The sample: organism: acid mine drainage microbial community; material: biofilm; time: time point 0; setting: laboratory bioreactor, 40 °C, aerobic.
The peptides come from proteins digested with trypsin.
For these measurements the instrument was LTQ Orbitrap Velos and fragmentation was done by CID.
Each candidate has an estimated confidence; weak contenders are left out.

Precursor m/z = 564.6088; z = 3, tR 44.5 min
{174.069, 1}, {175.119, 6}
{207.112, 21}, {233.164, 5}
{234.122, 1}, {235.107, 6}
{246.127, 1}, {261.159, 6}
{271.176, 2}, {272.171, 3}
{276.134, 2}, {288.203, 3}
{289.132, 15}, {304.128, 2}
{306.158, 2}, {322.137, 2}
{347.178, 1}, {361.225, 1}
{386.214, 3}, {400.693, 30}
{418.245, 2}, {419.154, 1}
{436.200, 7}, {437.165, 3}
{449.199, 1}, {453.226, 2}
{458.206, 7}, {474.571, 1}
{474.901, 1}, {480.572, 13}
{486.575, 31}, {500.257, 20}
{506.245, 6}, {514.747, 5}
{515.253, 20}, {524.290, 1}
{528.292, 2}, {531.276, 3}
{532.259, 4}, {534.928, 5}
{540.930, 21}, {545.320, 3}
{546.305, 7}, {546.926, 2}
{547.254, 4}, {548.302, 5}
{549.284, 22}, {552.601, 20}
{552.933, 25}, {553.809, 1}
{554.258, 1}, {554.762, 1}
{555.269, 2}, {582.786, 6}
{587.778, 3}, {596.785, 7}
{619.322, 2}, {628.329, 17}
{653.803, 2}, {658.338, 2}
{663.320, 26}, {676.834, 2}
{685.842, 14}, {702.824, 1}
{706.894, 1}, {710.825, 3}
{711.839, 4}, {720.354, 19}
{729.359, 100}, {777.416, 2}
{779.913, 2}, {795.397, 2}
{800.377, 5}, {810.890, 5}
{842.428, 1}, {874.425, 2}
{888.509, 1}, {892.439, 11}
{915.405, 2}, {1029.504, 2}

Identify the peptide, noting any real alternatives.
AYSDKVIDHYNNPR [high]

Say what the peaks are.
y1 = 175.119; a2 = 207.112; b2 = 235.107; y2 = 272.171; b3-H2O = 304.128; b3 = 322.137; y3 = 386.214; y6^2+ = 400.693; b4-H2O = 419.154; b4 = 437.165; y7-H2O^2+ = 449.199; y7^2+ = 458.206; y12^3+ = 486.575; y4 = 500.257; b9-H2O^2+ = 506.245; y8^2+ = 514.747; b9^2+ = 515.253; y13^3+ = 540.930; b5-H2O = 547.254; b10-H2O^2+ = 587.778; b10^2+ = 596.785; y10-H2O^2+ = 619.322; y10^2+ = 628.329; b11^2+ = 653.803; y5 = 663.320; y11-H2O^2+ = 676.834; y11^2+ = 685.842; b12^2+ = 710.825; y12-H2O^2+ = 720.354; y12^2+ = 729.359; b7 = 777.416; y6 = 800.377; y13^2+ = 810.890; b8-H2O = 874.425; b8 = 892.439; y7 = 915.405; b9 = 1029.504